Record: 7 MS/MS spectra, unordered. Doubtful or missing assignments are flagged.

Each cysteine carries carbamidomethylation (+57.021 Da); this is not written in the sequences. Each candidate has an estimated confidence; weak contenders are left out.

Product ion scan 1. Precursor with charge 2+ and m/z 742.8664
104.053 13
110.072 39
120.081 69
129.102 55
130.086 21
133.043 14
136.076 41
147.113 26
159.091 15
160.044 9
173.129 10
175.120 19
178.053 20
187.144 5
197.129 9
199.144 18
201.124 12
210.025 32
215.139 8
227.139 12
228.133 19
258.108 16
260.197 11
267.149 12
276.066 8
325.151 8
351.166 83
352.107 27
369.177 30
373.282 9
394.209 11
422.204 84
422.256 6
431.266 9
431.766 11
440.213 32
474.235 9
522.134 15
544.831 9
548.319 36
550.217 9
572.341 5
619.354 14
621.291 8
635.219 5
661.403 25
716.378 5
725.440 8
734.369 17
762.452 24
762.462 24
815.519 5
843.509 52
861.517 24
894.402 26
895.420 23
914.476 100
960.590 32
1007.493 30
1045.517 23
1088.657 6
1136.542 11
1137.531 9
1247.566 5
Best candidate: (pyro)-QGVTAMPTFQFFK
Certainty: 0.90
Fragment assignments: 104.053 (M immonium); 120.081 (F immonium); 129.102 (y1-H2O); 130.086 (y1-NH3); 147.113 (y1); 351.166 (b4-H2O); 369.177 (b4); 422.204 (b5-H2O); 440.213 (b5); 474.235 (int. PTFQ); 716.378 (y5); 914.476 (y7); 1045.517 (y8)

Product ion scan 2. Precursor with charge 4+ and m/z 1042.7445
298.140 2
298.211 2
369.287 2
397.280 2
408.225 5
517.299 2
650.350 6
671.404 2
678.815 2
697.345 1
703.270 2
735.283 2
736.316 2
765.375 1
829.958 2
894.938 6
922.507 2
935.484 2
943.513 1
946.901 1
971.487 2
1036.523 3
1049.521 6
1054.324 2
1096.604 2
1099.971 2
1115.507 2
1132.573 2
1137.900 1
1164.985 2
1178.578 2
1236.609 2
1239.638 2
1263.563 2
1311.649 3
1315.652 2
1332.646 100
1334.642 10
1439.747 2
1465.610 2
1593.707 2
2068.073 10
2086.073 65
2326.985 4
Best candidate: IVALPECFNSPYGTQYFKDYAEEIPGESSNMLAEVAK
Certainty: 0.60
Fragment assignments: 369.287 (a4); 397.280 (b4); 517.299 (y5); 1049.521 (y10); 1178.578 (y11); 1332.646 (y13)

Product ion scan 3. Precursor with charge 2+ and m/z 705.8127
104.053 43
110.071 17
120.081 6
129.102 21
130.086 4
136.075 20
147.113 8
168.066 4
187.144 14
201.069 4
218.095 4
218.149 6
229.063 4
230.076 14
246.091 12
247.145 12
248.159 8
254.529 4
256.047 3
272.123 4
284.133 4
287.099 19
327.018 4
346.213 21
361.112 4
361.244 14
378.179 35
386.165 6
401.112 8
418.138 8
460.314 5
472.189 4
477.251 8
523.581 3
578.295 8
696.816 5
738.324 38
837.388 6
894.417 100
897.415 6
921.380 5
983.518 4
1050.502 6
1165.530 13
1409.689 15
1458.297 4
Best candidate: MNDGVGVCTVCAK
Certainty: 0.99
Fragment assignments: 104.053 (M immonium); 129.102 (y1-H2O); 130.086 (y1-NH3); 147.113 (y1); 218.095 (a2); 218.149 (y2); 229.063 (b2-NH3); 230.076 (int. ND); 246.091 (b2); 272.123 (int. DGV); 287.099 (int. NDG); 361.112 (b3); 378.179 (y3); 386.165 (int. NDGV); 401.112 (b4-NH3); 418.138 (b4); 477.251 (y4); 578.295 (y5); 738.324 (y6); 837.388 (y7); 894.417 (y8); 1050.502 (y10); 1165.530 (y11)

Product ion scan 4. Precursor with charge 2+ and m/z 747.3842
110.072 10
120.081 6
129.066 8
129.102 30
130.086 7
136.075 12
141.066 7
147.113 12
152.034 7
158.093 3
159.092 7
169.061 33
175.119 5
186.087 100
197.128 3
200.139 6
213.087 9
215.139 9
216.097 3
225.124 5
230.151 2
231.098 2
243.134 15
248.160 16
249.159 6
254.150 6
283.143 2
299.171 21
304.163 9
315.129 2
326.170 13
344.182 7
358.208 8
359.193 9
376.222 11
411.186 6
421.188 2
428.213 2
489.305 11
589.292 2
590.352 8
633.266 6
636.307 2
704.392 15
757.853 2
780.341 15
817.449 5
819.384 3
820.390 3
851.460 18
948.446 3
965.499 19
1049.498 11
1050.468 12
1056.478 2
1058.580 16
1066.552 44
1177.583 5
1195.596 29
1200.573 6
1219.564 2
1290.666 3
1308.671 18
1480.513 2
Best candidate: GQLETNFNTLQTK
Certainty: 0.99
Fragment assignments: 120.081 (F immonium); 129.102 (y1-H2O); 130.086 (y1-NH3); 147.113 (y1); 158.093 (a2); 169.061 (b2-NH3); 186.087 (b2); 197.128 (int. TL-H2O); 213.087 (int. ET-H2O); 215.139 (int. TL); 216.097 (int. TN); 225.124 (int. LE-H2O); 230.151 (y2-H2O); 231.098 (int. ET); 243.134 (int. LE); 248.160 (y2); 299.171 (b3); 344.182 (y6-NH3 2+); 358.208 (y3-H2O); 359.193 (y3-NH3); 376.222 (y3); 411.186 (b4-NH3); 428.213 (b4); 489.305 (y4); 589.292 (y10-H2O 2+); 590.352 (y5); 704.392 (y6); 851.460 (y7); 965.499 (y8); 1066.552 (y9); 1177.583 (y10-H2O); 1195.596 (y10); 1290.666 (y11-H2O); 1308.671 (y11)

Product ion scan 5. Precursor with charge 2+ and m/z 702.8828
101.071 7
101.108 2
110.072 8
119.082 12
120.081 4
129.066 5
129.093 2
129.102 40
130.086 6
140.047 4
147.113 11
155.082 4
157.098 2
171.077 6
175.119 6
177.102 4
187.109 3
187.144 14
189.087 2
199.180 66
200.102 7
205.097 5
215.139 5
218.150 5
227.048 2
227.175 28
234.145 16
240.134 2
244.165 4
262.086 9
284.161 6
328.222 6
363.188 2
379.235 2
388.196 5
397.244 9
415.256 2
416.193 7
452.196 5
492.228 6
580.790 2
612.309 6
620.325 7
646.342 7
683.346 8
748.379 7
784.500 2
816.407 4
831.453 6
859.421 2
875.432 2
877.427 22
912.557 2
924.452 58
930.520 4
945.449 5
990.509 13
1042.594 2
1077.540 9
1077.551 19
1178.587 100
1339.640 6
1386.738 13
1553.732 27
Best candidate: IITSIEQKEESK
Certainty: 0.99
Fragment assignments: 101.071 (Q immonium); 101.108 (K immonium); 129.102 (y1-H2O); 130.086 (y1-NH3); 147.113 (y1); 171.077 (int. TS-H2O); 187.144 (int. IT-CO); 189.087 (int. TS); 199.180 (a2); 215.139 (int. IT); 227.175 (b2); 234.145 (y2); 328.222 (b3); 363.188 (y3); 397.244 (b4-H2O); 415.256 (b4); 492.228 (y4); 580.790 (y10-H2O 2+); 620.325 (y5); 646.342 (y11 2+); 748.379 (y6); 859.421 (y7-H2O); 877.427 (y7); 990.509 (y8); 1077.540 (y9); 1178.587 (y10)

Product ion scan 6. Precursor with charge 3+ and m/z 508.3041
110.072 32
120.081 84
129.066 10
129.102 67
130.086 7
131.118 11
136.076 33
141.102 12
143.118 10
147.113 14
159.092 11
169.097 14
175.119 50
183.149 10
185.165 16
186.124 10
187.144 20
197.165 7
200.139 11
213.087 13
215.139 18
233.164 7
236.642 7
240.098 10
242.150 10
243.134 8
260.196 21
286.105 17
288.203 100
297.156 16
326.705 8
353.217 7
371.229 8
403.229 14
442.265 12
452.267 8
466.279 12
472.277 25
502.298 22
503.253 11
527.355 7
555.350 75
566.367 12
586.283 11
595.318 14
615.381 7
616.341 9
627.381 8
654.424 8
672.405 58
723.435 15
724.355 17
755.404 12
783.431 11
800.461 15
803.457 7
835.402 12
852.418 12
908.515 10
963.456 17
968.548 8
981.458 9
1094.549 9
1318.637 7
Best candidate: KEIAIPAQGIVDIR
Certainty: 0.99
Fragment assignments: 175.119 (y1); 288.203 (y2); 297.156 (int. PAQ); 326.705 (b6 2+); 353.217 (b3-H2O); 371.229 (b3); 403.229 (y3); 442.265 (b4); 502.298 (y4); 527.355 (a5); 555.350 (b5); 615.381 (y5); 672.405 (y6); 723.435 (b7); 783.431 (y7-NH3); 800.461 (y7); 908.515 (b9); 968.548 (y9)

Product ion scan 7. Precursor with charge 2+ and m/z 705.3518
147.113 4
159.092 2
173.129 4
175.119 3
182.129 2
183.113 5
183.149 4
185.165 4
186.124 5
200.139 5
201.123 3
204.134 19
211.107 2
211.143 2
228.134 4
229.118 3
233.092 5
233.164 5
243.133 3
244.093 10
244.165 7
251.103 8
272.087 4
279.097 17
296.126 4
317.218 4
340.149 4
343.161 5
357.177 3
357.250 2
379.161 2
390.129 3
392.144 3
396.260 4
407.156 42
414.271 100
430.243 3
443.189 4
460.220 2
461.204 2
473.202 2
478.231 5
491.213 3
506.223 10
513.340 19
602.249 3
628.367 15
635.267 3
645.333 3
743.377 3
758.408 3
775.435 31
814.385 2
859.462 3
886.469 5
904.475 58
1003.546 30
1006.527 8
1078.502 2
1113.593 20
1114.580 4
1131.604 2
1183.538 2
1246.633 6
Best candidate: YDQVEFDVPIGK
Certainty: 0.99
Fragment assignments: 147.113 (y1); 183.149 (int. PI-CO); 186.124 (y2-H2O); 200.139 (int. QV-CO); 201.123 (int. VE-CO); 204.134 (y2); 211.107 (int. VE-H2O); 211.143 (int. PI); 228.134 (int. QV); 229.118 (int. VE); 244.093 (int. DQ); 251.103 (a2); 279.097 (b2); 317.218 (y3); 343.161 (int. DQV); 357.177 (int. QVE); 379.161 (a3); 390.129 (b3-NH3); 392.144 (int. EFD); 396.260 (y4-H2O); 407.156 (b3); 414.271 (y4); 478.231 (a4); 491.213 (int. VEFD); 506.223 (b4); 513.340 (y5); 628.367 (y6); 635.267 (b5); 758.408 (y7-NH3); 775.435 (y7); 886.469 (y8-H2O); 904.475 (y8); 1003.546 (y9); 1113.593 (y10-H2O); 1114.580 (y10-NH3); 1131.604 (y10); 1246.633 (y11)

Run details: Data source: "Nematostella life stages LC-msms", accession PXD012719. The biological source of the sample is Nematostella vectensis. Proteins were digested with trypsin. MS instrument: Q Exactive. Note that fragments of known charge are reported as if singly charged.